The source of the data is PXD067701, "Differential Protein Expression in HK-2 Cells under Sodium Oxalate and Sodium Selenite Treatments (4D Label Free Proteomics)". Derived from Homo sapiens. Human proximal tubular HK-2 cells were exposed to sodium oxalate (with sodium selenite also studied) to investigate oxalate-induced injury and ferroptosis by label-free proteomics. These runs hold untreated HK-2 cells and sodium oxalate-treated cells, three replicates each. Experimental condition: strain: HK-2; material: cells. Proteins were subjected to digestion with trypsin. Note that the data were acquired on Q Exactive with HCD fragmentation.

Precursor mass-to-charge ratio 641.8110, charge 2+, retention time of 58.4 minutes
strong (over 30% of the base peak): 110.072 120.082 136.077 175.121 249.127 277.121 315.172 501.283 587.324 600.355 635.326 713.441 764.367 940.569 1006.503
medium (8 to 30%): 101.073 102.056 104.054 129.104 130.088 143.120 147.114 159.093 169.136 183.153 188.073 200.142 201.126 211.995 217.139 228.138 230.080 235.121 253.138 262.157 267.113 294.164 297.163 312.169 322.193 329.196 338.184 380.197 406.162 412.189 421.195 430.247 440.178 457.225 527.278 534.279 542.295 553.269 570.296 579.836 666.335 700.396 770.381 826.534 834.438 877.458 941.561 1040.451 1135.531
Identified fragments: 175.121 -> y1 | 421.195 -> y3 | 534.279 -> y4 | 635.326 -> y5 | 764.367 -> y6 | 877.458 -> y7 | 1006.503 -> y8 | 1135.531 -> y9 | 277.121 -> b2 | 406.162 -> b3 | 249.127 -> a2 | 102.056 -> E immonium | 104.054 -> M immonium | 120.082 -> F immonium
Suggested sequence: FEELETIMDR
Certainty: confident
Mods: none
Bond coverage: 8 of 9
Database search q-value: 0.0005
Peptide ends: one end was not made by the enzyme
Order taken from the database: M8-D9